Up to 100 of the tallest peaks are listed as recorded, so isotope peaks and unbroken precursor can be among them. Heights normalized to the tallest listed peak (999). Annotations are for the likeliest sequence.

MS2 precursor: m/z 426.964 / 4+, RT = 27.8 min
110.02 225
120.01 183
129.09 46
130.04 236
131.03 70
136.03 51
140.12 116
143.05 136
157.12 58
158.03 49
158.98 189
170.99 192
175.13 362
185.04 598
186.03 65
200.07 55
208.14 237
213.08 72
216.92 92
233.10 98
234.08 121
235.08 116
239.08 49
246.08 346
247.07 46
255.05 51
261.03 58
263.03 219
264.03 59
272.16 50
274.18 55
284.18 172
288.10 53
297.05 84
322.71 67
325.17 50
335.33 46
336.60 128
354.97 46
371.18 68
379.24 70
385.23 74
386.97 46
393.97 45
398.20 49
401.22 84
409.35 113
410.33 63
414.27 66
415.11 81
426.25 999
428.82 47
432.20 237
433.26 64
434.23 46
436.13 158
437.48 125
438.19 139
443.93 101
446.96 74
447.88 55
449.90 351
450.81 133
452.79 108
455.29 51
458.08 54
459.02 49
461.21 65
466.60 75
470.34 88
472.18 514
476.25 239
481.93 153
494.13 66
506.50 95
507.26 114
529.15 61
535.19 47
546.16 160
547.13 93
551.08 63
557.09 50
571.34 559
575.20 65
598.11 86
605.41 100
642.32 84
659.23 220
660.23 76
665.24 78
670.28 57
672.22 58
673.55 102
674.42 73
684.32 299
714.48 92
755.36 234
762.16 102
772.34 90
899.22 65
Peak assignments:
175.13 → y(1) +R
246.08 → y(2) +A
432.20 → y(3) +W
546.16 → y(4) +N
659.23 → y(5) +L
772.34 → y(6) +L
386.97 → y(6) 2+
455.29 → y(7) 2+ +H
605.41 → y(10) 2+ +GNE
449.90 → y(11) 3+ +H
535.19 → b(5)-H2O
571.34 → b(10)-H2O 2+
234.08 → a(2)
110.02 → imm H
120.01 → imm F
158.98 → imm W
433.26 → y(3) M+1
660.23 → y(5) M+1
Possible identities:
* NFPHGNEHLLNWAR (confidence 0.99)
PTMs: none
Monoisotopic mass: 1703.8281 Da
Cleavages seen: 9 of 13
Stretches of unproven order: N1-P3, G5-E7

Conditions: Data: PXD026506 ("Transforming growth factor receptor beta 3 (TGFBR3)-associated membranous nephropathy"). The sample was prepared from Homo sapiens. Sample conditions: extract: protein G immunoprecipitation of immune complexes. The protease used was trypsin. Acquisition instrument: Orbitrap Fusion Lumos. Expect fragment mass errors of up to 0.5 m/z.